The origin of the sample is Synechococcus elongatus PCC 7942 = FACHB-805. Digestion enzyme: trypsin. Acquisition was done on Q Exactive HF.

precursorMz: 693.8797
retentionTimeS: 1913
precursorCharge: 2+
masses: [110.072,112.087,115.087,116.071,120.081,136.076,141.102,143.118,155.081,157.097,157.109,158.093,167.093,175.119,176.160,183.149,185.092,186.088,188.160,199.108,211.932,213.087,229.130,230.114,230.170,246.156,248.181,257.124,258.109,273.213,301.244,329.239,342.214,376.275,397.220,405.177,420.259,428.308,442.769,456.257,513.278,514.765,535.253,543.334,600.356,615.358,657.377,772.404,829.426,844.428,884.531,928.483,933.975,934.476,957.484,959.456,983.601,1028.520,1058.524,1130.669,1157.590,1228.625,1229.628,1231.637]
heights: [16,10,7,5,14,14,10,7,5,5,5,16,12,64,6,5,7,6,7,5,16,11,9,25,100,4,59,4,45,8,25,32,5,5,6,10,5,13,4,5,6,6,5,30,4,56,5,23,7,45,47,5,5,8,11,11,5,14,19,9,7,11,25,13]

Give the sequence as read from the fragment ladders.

The precursor m/z of 693.8797 at charge 2+ translates to a neutral mass of 1385.745 Da.

y series, C-terminal end first, starting from the mass of water plus a proton (19.018):
y1 175.119: +156.101 = R
y2 246.156: +71.037 = A
y? 615.358: +369.202 = an unassigned stretch
y? 844.428: +229.070 = a gap consistent with D + N
y? 959.456: +115.028 = D
y? 1058.524: +99.068 = V
The last y ion falls 328.23 short of MH+, which corresponds to V with the terminal +229.16

b ladder (N-terminus first), start = proton (1.007):
b1 329.239: +328.232 = V with the terminal +229.16
b2 428.308: +99.069 = V
b3 543.334: +115.026 = D
b4 600.356: +57.022 = G
b5 657.377: +57.021 = G
b6 772.404: +115.027 = D
b7 829.426: +57.022 = G
b8 957.484: +128.058 = Q
b9 1028.520: +71.036 = A
Difference between MH+ less water and the last b ion: 340.22 = an unassigned stretch

Joining the ladders at b 1028.520 and y 246.156: 113.08 = L/I

So the match is [TMT6plex]-VVDGGDGQALAR, and its mass works out to 1385.747 Da. Caveat: nothing in these steps tells L from I.

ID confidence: 99%
Peak assignments:
- 230.170: whole tag
- 175.119: y1
- 615.358: y6
- 844.428: y9
- 329.239: b1
- 543.334: b3
- 301.244: a1
- 772.404: b6
- 1058.524: y11
- 158.093: y1-NH3
- 1028.520: b9
- 428.308: b2
- 959.456: y10
- 957.484: b8
- 112.087: imm(R-NH3)
- 229.130: y2-NH3
- 829.426: b7
- 657.377: b5
- 342.214: y3-NH3
- 157.109: y1-H2O
- 257.124: int GQA
- 600.356: b4
- 246.156: y2